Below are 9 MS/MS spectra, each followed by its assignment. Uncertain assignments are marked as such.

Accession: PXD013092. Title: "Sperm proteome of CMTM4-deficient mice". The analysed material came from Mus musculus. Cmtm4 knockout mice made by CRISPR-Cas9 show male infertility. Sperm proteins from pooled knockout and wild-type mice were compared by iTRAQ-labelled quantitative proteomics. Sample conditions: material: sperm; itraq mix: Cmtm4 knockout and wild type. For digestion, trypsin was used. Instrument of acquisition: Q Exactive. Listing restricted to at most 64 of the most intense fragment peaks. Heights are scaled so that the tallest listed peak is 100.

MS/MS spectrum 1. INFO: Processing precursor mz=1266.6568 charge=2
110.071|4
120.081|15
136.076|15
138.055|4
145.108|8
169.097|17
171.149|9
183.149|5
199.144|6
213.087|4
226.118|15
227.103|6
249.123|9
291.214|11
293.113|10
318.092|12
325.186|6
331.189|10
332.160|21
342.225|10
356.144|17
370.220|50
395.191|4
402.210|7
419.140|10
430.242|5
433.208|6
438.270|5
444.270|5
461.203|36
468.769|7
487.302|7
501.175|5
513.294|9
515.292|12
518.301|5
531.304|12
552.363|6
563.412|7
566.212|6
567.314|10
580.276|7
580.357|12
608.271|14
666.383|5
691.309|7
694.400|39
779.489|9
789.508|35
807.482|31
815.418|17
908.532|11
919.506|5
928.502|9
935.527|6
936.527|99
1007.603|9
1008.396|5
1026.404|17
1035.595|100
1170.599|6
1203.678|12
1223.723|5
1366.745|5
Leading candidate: [iTRAQ4plex]-GPAPLNLEVPAYEFTSDDVVVVG - 0.90
Chemical formula: C113[13C]3H178N25[15N]O37; Calculated mass: 2531.2917 Da; Mass error: +2.9 ppm; Taxon: Mus musculus
Peak assignments:
m/z 120.081: imm(F)
m/z 136.076: imm(Y)
m/z 145.108: tag ion
m/z 169.097: int. PA
m/z 171.149: int. VV-CO
m/z 199.144: int. VV
m/z 249.123: int. FT
m/z 293.113: int. YE
m/z 318.092: int. SDD
m/z 325.186: int. PLN
m/z 332.160: int. PAY
m/z 342.225: a3+
m/z 370.220: b3+
m/z 419.140: int. TSDD
m/z 438.270: int. PLNL
m/z 461.203: int. PAYE
m/z 552.363: a5+
m/z 567.314: int. PLNLE
m/z 580.357: b5+
m/z 608.271: int. PAYEF
m/z 666.383: int. PLNLEV
m/z 694.400: b6+
m/z 779.489: a7+
m/z 807.482: b7+
m/z 908.532: a8+
m/z 919.506: b8-NH3+
m/z 936.527: b8+
m/z 1007.603: a9+
m/z 1035.595: b9+
m/z 1203.678: b11+
m/z 1366.745: b12+

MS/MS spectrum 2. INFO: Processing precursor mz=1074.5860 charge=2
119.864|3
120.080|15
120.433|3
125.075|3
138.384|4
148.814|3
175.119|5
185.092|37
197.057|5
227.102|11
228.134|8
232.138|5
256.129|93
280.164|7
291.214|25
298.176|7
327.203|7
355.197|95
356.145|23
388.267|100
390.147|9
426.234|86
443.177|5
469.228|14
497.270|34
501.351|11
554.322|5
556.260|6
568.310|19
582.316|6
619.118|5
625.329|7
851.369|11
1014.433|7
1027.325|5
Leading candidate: [Acetyl]-AAAVAAAGAGEPLSPEELLPK[iTRAQ4plex] - 0.99
Chemical formula: C93[13C]3H158N23[15N]O31; Calculated mass: 2147.1596 Da; Mass error: -1.0 ppm; Taxon: Mus musculus
Peak assignments:
m/z 185.092: b2+
m/z 227.102: int. EP
m/z 228.134: a3+
m/z 256.129: b3+
m/z 280.164: int. PLS-H2O
m/z 291.214: y1+
m/z 298.176: int. PLS
m/z 327.203: a4+
m/z 355.197: b4+
m/z 356.145: int. PEE
m/z 388.267: y2+
m/z 426.234: b5+
m/z 443.177: int. SPEE
m/z 469.228: int. PEEL
m/z 497.270: b6+
m/z 501.351: y3+
m/z 568.310: b7+
m/z 582.316: int. PEELL
m/z 625.329: b8+

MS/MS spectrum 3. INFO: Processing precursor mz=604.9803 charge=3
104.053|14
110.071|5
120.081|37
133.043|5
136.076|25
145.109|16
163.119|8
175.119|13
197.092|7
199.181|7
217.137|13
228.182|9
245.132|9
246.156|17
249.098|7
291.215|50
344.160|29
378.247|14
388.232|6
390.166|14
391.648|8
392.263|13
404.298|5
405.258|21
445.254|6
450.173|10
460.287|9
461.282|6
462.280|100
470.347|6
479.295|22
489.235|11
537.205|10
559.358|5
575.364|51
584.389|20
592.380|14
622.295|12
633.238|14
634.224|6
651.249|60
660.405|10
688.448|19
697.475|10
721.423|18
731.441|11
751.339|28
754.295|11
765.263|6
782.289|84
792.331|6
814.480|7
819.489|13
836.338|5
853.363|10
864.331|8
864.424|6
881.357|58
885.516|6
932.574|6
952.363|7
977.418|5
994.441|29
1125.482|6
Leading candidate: [iTRAQ4plex]-FSNEEIAM[Oxidation]ATVTALR - 0.90
Chemical formula: C75[13C]3H129N20[15N]O26S; Calculated mass: 1811.9209 Da; Mass error: -1.0 ppm
Peak assignments:
m/z 104.053: imm(M)
m/z 120.081: imm(F)
m/z 145.109: tag ion
m/z 175.119: y1+
m/z 460.287: y4+
m/z 559.358: y5+
m/z 622.295: b4+
m/z 660.405: y6+
m/z 731.441: y7+
m/z 751.339: b5+
m/z 814.480: y8-CH4SO+
m/z 864.424: b6+
m/z 885.516: y9-CH4SO+

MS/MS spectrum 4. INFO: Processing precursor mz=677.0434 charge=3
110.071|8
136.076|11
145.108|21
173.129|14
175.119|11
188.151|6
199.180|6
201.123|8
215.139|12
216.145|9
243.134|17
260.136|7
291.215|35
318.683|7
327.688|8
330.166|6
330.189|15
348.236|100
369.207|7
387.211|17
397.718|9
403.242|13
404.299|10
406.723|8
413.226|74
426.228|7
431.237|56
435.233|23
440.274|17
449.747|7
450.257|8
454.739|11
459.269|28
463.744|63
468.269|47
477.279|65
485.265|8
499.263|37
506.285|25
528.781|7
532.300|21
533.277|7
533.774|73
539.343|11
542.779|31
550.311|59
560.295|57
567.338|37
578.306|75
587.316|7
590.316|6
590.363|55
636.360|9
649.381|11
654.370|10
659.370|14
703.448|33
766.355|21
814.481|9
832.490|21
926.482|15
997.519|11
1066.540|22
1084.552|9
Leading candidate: [iTRAQ4plex]-VSHVSTGGGASLELLEGK[iTRAQ4plex] - 0.99
Chemical formula: C82[13C]6H149N23[15N]2O29; Calculated mass: 2028.1095 Da; Mass error: -0.6 ppm
Peak assignments:
m/z 110.071: imm(H)
m/z 145.108: tag ion
m/z 173.129: int. SL-CO
m/z 201.123: int. SL
m/z 215.139: int. LE-CO
m/z 243.134: int. LE
m/z 291.215: y1+
m/z 318.683: b5-H2O++
m/z 327.688: b5++
m/z 330.166: int. SLE
m/z 348.236: y2+
m/z 369.207: b6-H2O++
m/z 397.718: b7-H2O++
m/z 406.723: b7++
m/z 426.228: b8-H2O++
m/z 435.233: b8++
m/z 440.274: a3+
m/z 450.257: b3-H2O+
m/z 454.739: b9-H2O++
m/z 459.269: y3-H2O+
m/z 463.744: b9++
m/z 468.269: b3+
m/z 477.279: y3+
m/z 499.263: b10++
m/z 533.774: b11-H2O++
m/z 539.343: a4+
m/z 542.779: b11++
m/z 567.338: b4+
m/z 590.316: b12-H2O++
m/z 590.363: y4+
m/z 636.360: b5-H2O+
m/z 654.370: b5+
m/z 703.448: y5+
m/z 814.481: y6-H2O+
m/z 832.490: y6+
m/z 926.482: b9+
m/z 997.519: b10+
m/z 1066.540: b11-H2O+
m/z 1084.552: b11+

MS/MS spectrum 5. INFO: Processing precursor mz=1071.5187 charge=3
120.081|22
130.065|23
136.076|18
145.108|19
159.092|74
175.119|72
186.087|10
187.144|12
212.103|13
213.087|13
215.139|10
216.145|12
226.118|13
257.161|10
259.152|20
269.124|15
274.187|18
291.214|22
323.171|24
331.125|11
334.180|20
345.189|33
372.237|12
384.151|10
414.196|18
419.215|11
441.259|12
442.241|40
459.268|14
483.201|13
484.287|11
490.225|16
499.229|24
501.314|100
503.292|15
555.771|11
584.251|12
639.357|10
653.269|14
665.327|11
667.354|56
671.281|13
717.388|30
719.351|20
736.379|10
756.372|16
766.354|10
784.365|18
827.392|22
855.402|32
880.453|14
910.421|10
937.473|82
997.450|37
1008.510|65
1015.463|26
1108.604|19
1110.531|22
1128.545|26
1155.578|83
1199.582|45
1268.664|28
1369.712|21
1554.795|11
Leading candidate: [iTRAQ4plex]-AEPPQC[Carbamidomethyl]TSLAWSADGQTLFAGYTDNLVR - 0.99
Chemical formula: C138[13C]3H214N37[15N]O46S; Calculated mass: 3211.5366 Da; Mass error: -0.7 ppm; Taxon: Mus musculus
Peak assignments:
m/z 120.081: imm(F)
m/z 136.076: imm(Y)
m/z 145.108: tag ion
m/z 159.092: imm(W)
m/z 175.119: y1+
m/z 186.087: int. GQ
m/z 187.144: int. TL-CO
m/z 215.139: int. TL
m/z 216.145: b1+
m/z 226.118: int. PQ
m/z 257.161: y2-NH3+
m/z 274.187: y2+
m/z 323.171: int. PPQ
m/z 331.125: int. TDN
m/z 345.189: b2+
m/z 442.241: b3+
m/z 483.201: int. PPQC[Carbamidomethyl]
m/z 484.287: y4-NH3+
m/z 501.314: y4+
m/z 584.251: int. PPQC[Carbamidomethyl]T
m/z 639.357: a5+
m/z 667.354: b5+
m/z 671.281: int. PPQC[Carbamidomethyl]TS
m/z 717.388: y6+
m/z 880.453: y7+
m/z 910.421: b7-H2O+
m/z 937.473: y8+
m/z 997.450: b8-H2O+
m/z 1008.510: y9+
m/z 1015.463: b8+
m/z 1110.531: b9-H2O+
m/z 1128.545: b9+
m/z 1155.578: y10+
m/z 1199.582: b10+
m/z 1268.664: y11+
m/z 1369.712: y12+
m/z 1554.795: y14+

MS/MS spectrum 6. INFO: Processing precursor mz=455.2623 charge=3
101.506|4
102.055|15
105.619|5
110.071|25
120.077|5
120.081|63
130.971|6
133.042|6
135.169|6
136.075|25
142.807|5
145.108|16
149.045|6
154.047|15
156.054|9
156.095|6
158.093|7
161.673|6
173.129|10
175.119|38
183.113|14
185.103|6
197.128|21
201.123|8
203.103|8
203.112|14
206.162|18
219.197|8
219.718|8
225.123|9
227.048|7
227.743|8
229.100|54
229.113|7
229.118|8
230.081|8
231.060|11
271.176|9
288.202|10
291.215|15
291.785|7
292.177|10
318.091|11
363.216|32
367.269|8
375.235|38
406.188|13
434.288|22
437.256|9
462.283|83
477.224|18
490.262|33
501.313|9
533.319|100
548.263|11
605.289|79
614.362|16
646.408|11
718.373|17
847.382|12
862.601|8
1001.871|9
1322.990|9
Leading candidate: [iTRAQ4plex]-FAVALLDDSIR - 0.99
Chemical formula: C59[13C]3H102N15[15N]O18; Calculated mass: 1362.7629 Da; Mass error: +1.6 ppm; Taxon: Mus musculus
Peak assignments:
m/z 120.081: imm(F)
m/z 145.108: tag ion
m/z 158.093: y1-NH3+
m/z 173.129: int. SI-CO
m/z 175.119: y1+
m/z 183.113: int. SI-H2O
m/z 201.123: int. SI
m/z 229.118: int. LD
m/z 231.060: int. DD
m/z 271.176: y2-NH3+
m/z 288.202: y2+
m/z 292.177: b1+
m/z 318.091: int. DDS
m/z 363.216: b2+
m/z 375.235: y3+
m/z 434.288: a3+
m/z 462.283: b3+
m/z 490.262: y4+
m/z 533.319: b4+
m/z 605.289: y5+
m/z 646.408: b5+
m/z 718.373: y6+

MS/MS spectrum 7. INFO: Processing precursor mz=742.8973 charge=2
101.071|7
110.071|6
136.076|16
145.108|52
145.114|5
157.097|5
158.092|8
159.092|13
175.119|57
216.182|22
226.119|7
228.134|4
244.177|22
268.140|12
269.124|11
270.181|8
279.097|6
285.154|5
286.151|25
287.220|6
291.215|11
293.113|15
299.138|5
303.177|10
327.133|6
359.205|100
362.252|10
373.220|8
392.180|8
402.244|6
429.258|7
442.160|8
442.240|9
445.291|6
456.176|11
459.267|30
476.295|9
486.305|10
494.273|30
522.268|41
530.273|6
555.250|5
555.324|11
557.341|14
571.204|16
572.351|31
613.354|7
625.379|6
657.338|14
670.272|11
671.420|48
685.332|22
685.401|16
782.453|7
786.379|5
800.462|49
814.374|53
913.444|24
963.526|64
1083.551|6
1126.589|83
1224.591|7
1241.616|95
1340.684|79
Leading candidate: [iTRAQ4plex]-VDYYEVLGVQR - 0.99
Chemical formula: C65[13C]3H105N16[15N]O20; Calculated mass: 1483.7793 Da; Mass error: +0.5 ppm
Peak assignments:
m/z 101.071: imm(Q)
m/z 136.076: imm(Y)
m/z 145.108: tag ion
m/z 157.097: int. GV
m/z 158.092: y1-NH3+
m/z 175.119: y1+
m/z 216.182: a1+
m/z 228.134: int. VQ
m/z 244.177: b1+
m/z 270.181: int. VLG
m/z 279.097: int. DY
m/z 285.154: int. GVQ
m/z 286.151: y2-NH3+
m/z 293.113: int. YE
m/z 299.138: int. YY-CO
m/z 303.177: y2+
m/z 327.133: int. YY
m/z 359.205: b2+
m/z 392.180: int. YEV
m/z 402.244: y3+
m/z 442.160: int. DYY
m/z 442.240: y4-NH3+
m/z 456.176: int. YYE
m/z 459.267: y4+
m/z 494.273: a3+
m/z 522.268: b3+
m/z 555.324: y5-NH3+
m/z 571.204: int. DYYE
m/z 572.351: y5+
m/z 657.338: a4+
m/z 671.420: y6+
m/z 685.332: b4+
m/z 782.453: y7-H2O+
m/z 786.379: a5+
m/z 800.462: y7+
m/z 814.374: b5+
m/z 913.444: b6+
m/z 963.526: y8+
m/z 1083.551: b8+
m/z 1126.589: y9+
m/z 1224.591: y10-NH3+
m/z 1241.616: y10+

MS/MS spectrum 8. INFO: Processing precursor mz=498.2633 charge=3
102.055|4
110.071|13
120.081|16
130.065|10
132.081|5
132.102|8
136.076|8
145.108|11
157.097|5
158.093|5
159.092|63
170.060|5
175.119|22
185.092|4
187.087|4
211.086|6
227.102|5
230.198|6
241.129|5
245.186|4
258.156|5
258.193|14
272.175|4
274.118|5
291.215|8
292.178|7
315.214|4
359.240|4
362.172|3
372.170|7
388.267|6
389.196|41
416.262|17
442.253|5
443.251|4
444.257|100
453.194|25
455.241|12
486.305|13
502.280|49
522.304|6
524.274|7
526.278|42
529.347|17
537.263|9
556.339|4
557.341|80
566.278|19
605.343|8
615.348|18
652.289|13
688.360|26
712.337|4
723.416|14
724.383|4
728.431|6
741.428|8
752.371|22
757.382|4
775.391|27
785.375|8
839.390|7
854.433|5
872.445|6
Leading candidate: [iTRAQ4plex]-LGELPSWIMM[Oxidation]R - 0.55; or [iTRAQ4plex]-LGELPSWIM[Oxidation]MR - 0.40
Taxon: Mus musculus
Peak assignments under the best match:
m/z 102.055: imm(E)
m/z 145.108: tag ion
m/z 157.097: int. PS-CO
m/z 158.093: y1-NH3+
m/z 159.092: imm(W)
m/z 175.119: y1+
m/z 185.092: int. PS
m/z 227.102: y3++
m/z 230.198: a1+
m/z 258.156: y2-CH4SO+
m/z 258.193: b1+
m/z 274.118: int. SW
m/z 315.214: b2+
m/z 389.196: y3-CH4SO+
m/z 416.262: a3+
m/z 444.257: b3+
m/z 453.194: y3+
m/z 502.280: y4-CH4SO+
m/z 529.347: a4+
m/z 557.341: b4+
m/z 566.278: y4+
m/z 688.360: y5-CH4SO+
m/z 723.416: b6-H2O+
m/z 741.428: b6+
m/z 775.391: y6-CH4SO+
m/z 839.390: y6+
m/z 872.445: y7-CH4SO+

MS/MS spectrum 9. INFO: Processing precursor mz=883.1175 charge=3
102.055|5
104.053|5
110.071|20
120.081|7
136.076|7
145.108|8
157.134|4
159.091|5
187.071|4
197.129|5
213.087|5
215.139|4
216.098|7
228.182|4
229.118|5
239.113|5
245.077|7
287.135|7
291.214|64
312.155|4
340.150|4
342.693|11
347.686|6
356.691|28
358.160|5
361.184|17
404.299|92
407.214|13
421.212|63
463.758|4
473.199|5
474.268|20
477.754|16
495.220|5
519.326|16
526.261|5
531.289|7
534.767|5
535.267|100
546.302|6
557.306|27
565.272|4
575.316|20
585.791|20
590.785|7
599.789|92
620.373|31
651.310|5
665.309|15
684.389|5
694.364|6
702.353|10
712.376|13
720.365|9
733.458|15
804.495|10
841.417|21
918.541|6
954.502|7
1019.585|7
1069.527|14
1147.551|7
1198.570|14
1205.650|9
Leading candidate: [iTRAQ4plex]-SEITHELDEMIGETNALTDIK[iTRAQ4plex] - 0.99
Chemical formula: C107[13C]6H187N27[15N]2O41S; Calculated mass: 2646.3302 Da; Mass error: +0.2 ppm; Taxon: Mus musculus
Peak assignments:
m/z 102.055: imm(E)
m/z 104.053: imm(M)
m/z 110.071: imm(H)
m/z 145.108: tag ion
m/z 187.071: int. GE
m/z 197.129: int. IT-H2O
m/z 215.139: int. IT
m/z 216.098: int. TN
m/z 229.118: int. LD
m/z 239.113: int. TH
m/z 245.077: int. DE
m/z 287.135: int. TNA
m/z 291.214: y1+
m/z 340.150: int. ELD-H2O
m/z 347.686: b5-H2O++
m/z 356.691: b5++
m/z 358.160: int. ELD
m/z 361.184: b2+
m/z 404.299: y2+
m/z 421.212: b6++
m/z 474.268: b3+
m/z 477.754: b7++
m/z 495.220: int. HELD
m/z 519.326: y3+
m/z 526.261: b8-H2O++
m/z 535.267: b8++
m/z 557.306: b4-H2O+
m/z 575.316: b4+
m/z 590.785: b9-H2O++
m/z 599.789: b9++
m/z 620.373: y4+
m/z 665.309: b10++
m/z 694.364: b5-H2O+
m/z 712.376: b5+
m/z 733.458: y5+
m/z 804.495: y6+
m/z 841.417: b6+
m/z 918.541: y7+
m/z 954.502: b7+
m/z 1019.585: y8+
m/z 1069.527: b8+
m/z 1198.570: b9+
m/z 1205.650: y10+